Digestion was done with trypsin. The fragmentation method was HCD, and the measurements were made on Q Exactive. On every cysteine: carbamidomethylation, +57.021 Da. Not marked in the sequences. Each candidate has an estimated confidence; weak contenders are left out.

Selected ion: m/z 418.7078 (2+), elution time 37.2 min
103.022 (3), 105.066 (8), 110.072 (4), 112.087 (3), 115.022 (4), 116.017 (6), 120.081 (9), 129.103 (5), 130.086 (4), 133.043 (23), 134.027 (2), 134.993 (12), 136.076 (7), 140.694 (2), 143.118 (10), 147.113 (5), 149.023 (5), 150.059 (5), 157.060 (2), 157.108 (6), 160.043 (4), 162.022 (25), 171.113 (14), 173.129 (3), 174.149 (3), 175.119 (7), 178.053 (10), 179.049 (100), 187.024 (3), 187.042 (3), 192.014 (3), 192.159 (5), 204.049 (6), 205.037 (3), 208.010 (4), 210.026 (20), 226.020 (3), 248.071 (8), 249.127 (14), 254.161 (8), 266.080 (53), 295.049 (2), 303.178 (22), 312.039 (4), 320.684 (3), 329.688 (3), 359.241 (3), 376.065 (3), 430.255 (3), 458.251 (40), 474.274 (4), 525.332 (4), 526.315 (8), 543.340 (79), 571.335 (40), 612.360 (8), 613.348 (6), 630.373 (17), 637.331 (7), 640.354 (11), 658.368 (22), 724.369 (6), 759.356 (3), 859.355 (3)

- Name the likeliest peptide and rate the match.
    RPFGISC, fairly high

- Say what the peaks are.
  y1 at 179.049, y2 at 266.080, b2 at 254.161, b4 at 458.251, b5 at 571.335, b6 at 658.368, b6++ at 329.688, y2-H2O at 248.071, b6-H2O at 640.354, b6-H2O++ at 320.684, a4 at 430.255, a5 at 543.340, a6 at 630.373, internal-GI-CO at 143.118, internal-GI at 171.113, Imm-R-NH3 at 112.087, Imm-F at 120.081, Imm-C(cam) at 133.043

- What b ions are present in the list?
  b2, b4, b5 and b6.

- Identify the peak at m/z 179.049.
  m/z 179.049 corresponds to y1, i.e. the last residue (C), charge 1+.

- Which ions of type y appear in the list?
  y1 and y2.

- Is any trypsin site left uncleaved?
  No missed sites.